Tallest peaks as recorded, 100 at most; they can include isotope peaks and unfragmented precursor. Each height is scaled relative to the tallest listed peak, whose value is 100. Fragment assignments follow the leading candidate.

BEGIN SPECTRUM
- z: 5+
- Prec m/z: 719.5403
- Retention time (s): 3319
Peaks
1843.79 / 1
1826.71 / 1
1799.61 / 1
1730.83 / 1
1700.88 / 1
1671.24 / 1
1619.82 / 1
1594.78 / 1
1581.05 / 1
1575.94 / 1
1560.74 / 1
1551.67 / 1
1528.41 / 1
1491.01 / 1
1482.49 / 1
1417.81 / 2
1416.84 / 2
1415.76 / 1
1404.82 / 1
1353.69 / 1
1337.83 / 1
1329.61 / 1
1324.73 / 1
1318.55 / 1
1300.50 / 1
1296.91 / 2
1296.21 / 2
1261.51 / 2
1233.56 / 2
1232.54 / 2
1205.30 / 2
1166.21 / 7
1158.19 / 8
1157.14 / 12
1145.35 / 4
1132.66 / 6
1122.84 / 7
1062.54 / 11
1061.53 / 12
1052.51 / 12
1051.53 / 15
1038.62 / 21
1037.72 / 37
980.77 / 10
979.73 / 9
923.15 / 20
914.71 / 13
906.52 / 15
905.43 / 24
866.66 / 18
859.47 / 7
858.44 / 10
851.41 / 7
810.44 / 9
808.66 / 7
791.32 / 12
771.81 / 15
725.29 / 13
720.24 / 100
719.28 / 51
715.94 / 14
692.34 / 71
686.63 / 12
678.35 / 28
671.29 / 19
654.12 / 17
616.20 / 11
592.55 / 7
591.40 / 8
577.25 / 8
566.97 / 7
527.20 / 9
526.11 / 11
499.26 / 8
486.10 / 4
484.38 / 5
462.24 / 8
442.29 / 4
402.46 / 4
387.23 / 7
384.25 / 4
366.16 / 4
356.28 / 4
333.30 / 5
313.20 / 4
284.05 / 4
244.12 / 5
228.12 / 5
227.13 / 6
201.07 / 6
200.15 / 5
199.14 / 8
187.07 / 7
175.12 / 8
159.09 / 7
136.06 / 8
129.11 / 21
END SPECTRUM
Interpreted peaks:
ion	m/z
y1	175.12
y3	333.30
y4	462.24
y5	591.40
y6	678.35
y7	791.32
y8	905.43
y10	1061.53
y11	1132.66
y11^2	566.97
b3	356.28
b4	484.38
b7^2	384.25
b20^3	725.29
b21^2	1122.84
b22^2	1166.21
b22-H2O^2	1157.14
b19^3 or b6-H2O	692.34
b16^2 or y17-H2O^2	866.66
b17^2 or y18-H2O^2	923.15
y19-H2O^2 or y19-NH3^2	980.77
b19^2 or y30^3	1037.72
p-H2O^5	715.94
y8 13C	906.52
Best candidate: NKLKEPGGGSFRDDDDINDVASMAGVNLSEESAR (secure)
Calculated monoisotopic mass: 3592.6700 Da; Intensity explained: 40%; Bonds covered: 15 of 33; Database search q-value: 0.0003; From protein: TATA-box binding protein associated factor 4 (Taf4, E9QAP7); Protein positions: 775-808

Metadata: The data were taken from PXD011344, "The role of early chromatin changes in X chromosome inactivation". The sample was sourced from Mus musculus. Sample conditions: strain: TX1072 female embryonic stem cell line or derived clone; material: embryonic stem cell nuclear extract; extract: anti-FLAG immunoprecipitation, on-bead digest. Proteolysis: trypsin. Acquisition details: instrument Orbitrap Fusion, fragmentation HCD. Expect fragment mass errors of up to 0.5 m/z.